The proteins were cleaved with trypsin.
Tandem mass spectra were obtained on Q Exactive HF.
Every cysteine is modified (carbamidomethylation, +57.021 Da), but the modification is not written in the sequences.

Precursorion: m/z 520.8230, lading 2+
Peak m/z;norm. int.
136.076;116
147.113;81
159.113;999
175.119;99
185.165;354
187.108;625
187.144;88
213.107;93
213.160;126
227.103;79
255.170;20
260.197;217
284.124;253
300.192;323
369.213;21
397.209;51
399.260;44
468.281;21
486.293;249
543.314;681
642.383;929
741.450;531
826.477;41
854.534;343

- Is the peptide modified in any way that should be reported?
  Yes (deamidation on Q8).

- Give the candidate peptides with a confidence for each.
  {"SVIVVGPQ[+0.9840]LK": "98%"}

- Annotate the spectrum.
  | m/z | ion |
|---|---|
| 147.113 | y1 |
| 159.113 | a2 |
| 185.165 | VI-CO internal |
| 187.108 | b2 |
| 213.160 | VI internal |
| 227.103 | PQ[+0.9840] internal |
| 260.197 | y2 |
| 284.124 | GPQ[+0.9840] internal |
| 300.192 | b3 |
| 397.209 | GPQ[+0.9840]L internal |
| 399.260 | b4 |
| 468.281 | y4-H2O |
| 486.293 | y4 |
| 543.314 | y5 |
| 642.383 | y6 |
| 741.450 | y7 |
| 854.534 | y8 |